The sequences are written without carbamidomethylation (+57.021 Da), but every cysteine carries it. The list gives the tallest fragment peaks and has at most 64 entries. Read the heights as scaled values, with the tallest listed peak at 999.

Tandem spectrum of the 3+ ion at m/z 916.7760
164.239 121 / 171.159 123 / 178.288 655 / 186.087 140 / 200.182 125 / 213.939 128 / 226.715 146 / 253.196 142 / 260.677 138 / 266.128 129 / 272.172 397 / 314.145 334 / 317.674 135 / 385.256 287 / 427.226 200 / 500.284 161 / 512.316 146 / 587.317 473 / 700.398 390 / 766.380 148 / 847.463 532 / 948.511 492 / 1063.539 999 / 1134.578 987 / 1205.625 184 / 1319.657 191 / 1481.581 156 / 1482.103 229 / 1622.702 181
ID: GQQLLEEVTQGDMNAADTFLSDLPR (confidence 99%)
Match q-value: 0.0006 | Source protein: pre-rRNA 2'-O-ribose RNA methyltransferase FTSJ3 (Ftsj3, Q9DBE9) | Organism: Mus musculus | Order not fixed by the main ion series: G1-Q2, L5-M13, P24-R25
Explained peaks: 272.172 (y2), 385.256 (y3), 500.284 (y4), 587.317 (y5), 700.398 (y6), 847.463 (y7), 948.511 (y8), 1063.539 (y9), 1134.578 (y10), 1205.625 (y11), 1319.657 (y12), 186.087 (b2), 314.145 (b3), 427.226 (b4)

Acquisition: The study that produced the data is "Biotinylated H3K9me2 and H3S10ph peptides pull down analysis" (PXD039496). The biological source of the sample is Mus musculus. Proteolysis: trypsin. Instrument used: Orbitrap Fusion Lumos. These are deconvoluted peaks, so an ion of higher charge, the precursor included, can appear at its 1+ m/z.